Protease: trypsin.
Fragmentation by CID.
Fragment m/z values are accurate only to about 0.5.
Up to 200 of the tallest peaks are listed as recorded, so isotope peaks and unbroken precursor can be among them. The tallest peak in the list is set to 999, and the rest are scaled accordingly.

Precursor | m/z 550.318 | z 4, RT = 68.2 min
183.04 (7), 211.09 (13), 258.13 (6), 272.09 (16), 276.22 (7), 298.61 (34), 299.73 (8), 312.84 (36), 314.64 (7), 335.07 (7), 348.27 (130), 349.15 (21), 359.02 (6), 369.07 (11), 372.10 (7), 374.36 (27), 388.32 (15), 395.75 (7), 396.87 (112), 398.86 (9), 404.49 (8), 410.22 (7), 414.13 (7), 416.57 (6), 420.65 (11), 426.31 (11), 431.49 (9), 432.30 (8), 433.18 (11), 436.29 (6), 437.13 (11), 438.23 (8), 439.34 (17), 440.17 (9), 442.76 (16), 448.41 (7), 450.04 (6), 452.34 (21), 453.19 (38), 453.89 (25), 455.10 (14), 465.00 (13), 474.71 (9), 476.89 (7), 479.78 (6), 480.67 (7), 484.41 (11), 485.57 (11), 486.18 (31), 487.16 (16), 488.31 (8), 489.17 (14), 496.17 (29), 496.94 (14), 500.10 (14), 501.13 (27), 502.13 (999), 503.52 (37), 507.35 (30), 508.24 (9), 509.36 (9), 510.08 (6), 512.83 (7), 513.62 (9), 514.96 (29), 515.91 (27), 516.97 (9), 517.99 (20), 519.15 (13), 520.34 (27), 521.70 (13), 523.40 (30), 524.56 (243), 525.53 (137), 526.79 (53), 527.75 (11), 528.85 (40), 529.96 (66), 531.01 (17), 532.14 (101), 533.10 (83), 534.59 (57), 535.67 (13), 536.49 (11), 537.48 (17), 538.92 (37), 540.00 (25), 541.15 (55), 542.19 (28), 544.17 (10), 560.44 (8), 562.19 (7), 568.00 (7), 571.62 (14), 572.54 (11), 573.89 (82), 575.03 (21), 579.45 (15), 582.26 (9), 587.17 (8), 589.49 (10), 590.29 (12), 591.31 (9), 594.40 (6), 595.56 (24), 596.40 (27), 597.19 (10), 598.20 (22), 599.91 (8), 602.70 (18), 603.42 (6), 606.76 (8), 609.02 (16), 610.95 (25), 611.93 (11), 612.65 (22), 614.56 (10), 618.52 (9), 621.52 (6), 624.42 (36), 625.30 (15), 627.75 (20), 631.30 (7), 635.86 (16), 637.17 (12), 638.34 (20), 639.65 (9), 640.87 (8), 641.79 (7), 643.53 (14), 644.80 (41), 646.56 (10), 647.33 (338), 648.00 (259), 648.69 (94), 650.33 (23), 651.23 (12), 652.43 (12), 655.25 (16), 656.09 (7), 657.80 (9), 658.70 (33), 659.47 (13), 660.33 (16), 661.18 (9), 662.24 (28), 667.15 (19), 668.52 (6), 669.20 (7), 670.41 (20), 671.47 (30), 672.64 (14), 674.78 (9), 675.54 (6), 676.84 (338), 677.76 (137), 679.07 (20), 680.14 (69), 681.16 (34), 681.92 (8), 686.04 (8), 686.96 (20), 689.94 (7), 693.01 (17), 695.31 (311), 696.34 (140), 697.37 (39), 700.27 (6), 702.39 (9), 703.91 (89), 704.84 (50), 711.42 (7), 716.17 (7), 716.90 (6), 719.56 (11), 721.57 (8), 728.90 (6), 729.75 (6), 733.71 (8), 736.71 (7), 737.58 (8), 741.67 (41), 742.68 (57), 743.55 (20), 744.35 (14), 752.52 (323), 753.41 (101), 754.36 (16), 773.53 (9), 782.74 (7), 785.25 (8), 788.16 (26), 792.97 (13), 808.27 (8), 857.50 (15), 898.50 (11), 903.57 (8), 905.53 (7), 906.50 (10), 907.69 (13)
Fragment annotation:
| m/z | ion |
|---|---|
| 486.18 | y(4) |
| 573.89 | y(9)^2 |
| 647.33 | y(10)^2 +F |
| 703.91 | y(11)^2 +I |
| 752.52 | y(12)^2 +P |
| 502.13 | y(12)^3 |
| 788.16 | y(13)^2 +A |
| 676.84 | y(17)^3 |
| 624.42 | b(5) |
| 695.31 | b(6) +A |
| 348.27 | b(6)^2 |
| 396.87 | b(7)^2 +P |
| 625.30 | b(5) isotope |
| 696.34 | b(6) isotope |
Peptide: (cam)-ISRPIAPIFIRDFETLPR
Probability correct: 0.75
Precursor neutral mass: 2197.243 Da